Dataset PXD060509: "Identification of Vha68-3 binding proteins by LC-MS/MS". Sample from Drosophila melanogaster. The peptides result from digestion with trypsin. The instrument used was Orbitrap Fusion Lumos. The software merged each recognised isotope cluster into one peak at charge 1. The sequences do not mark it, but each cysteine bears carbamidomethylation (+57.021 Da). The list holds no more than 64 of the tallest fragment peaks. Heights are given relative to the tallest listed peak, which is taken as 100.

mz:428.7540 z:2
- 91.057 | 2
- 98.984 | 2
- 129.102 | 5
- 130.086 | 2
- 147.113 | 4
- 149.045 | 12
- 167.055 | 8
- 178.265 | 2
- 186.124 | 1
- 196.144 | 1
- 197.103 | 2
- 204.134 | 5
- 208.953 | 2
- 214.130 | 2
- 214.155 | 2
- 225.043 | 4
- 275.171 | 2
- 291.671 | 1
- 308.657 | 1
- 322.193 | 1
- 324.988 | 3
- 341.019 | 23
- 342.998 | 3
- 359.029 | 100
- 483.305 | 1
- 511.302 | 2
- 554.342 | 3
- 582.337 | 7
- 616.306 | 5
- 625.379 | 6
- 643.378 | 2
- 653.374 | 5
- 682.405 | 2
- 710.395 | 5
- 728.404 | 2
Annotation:
y1+ 147.113
y2+ 204.134
y3+ 275.171
y7+ 643.378
y7++ 322.193
b2+ 214.130
b5+ 511.302
b6+ 582.337
b6++ 291.671
b7+ 653.374
b8+ 710.395
y1-H2O+ 129.102
y1-NH3+ 130.086
y2-H2O+ 186.124
b2-NH3+ 197.103
a5+ 483.305
a6+ 554.342
a7+ 625.379
a8+ 682.405
Top candidate: GRPSLAAGK
Reliability: very high
Modified residues: none; Monoisotopic mass: 855.4926 Da; Matched intensity: 26%; Cleavages seen: 5 of 8; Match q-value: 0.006; Organism: Drosophila melanogaster; Observed mass: 855.493 Da; Residues the ladder does not order: G1-R2, P3-L5